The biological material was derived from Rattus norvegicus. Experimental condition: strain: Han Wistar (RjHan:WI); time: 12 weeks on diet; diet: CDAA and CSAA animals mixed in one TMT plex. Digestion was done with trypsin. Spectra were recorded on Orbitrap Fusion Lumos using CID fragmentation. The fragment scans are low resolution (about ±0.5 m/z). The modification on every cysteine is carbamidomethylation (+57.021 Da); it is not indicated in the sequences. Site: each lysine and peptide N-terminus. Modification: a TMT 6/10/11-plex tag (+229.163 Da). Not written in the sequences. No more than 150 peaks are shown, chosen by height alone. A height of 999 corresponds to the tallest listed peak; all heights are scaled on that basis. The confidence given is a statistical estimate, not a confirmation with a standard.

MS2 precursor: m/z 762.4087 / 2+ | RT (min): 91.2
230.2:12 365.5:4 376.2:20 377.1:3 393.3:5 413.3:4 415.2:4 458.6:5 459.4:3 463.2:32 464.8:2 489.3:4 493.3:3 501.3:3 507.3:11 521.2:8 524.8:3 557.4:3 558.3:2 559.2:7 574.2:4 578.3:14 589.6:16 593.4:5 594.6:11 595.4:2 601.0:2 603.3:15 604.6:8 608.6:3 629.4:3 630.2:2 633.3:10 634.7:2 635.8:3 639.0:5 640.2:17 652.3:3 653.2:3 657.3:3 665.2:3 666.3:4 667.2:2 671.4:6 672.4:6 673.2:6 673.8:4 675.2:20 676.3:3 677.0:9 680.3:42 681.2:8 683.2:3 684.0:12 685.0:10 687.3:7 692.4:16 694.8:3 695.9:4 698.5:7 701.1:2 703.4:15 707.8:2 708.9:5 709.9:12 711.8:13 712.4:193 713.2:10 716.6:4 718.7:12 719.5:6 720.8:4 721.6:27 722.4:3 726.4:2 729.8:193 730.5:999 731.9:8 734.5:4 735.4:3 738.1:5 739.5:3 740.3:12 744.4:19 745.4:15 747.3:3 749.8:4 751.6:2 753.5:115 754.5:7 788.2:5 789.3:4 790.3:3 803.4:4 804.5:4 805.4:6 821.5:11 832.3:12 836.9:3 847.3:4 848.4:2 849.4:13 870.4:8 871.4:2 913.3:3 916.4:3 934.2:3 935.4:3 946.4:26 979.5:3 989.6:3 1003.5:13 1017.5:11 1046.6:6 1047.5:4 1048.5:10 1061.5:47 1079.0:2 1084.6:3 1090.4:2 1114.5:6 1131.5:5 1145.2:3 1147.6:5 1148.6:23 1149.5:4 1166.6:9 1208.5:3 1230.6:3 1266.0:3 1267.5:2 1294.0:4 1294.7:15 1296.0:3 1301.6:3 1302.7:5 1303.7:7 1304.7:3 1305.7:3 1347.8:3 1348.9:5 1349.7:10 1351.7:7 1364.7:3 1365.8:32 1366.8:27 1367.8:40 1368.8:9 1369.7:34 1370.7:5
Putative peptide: YQGPSSPDKS
Estimated confidence: highly likely
Alternatives: none close
Elemental formula: C61[13C]8H108N14[15N]2O22
Monoisotopic mass: 1522.8033 Da
Precursor mass error: -0.3 ppm
Bond coverage: 1 of 9
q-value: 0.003
Protein match: Catechol O-methyltransferase (Comt, P22734)
Location: 255-264
Species: Rattus norvegicus
Peptide ends: one end was not made by the enzyme
Order taken from the database: Y1-D8, K9-S10
Assignments: 463.2 y2+, 753.5 precursor-H2O++, 1061.5 b8+